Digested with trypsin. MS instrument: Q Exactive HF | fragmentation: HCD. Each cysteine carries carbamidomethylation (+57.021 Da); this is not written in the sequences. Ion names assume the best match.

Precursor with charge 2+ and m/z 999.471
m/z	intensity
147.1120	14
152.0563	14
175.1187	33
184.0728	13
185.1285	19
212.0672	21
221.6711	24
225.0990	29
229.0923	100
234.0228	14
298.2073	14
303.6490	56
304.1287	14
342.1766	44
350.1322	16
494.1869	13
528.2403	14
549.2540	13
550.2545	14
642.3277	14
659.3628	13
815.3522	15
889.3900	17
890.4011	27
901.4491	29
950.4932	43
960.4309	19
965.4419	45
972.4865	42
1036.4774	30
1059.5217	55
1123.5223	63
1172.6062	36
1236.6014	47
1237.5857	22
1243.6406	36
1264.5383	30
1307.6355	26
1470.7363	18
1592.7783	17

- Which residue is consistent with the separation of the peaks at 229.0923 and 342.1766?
  Gap 113.0843: leucine or isoleucine (L/I), residue mass 113.0841.

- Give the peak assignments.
  y1 +R	175.1187
y9	965.4419
y10 +A	1036.4774
y11 +S	1123.5223
y12 +L	1236.6014
y13 +A	1307.6355
b2 +NN	229.0923
b3 +I	342.1766
b5 +AD	528.2403
y6-64	642.3277
y9-64	901.4491
y10-64	972.4865
y11-64	1059.5217
y12-64	1172.6062
y13-64	1243.6406
b2-17	212.0672
IA internal	185.1285
ADY internal	350.1322

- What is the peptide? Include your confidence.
  NNIADYALSAGTTAM(+15.99)NAQR (confident, 99%)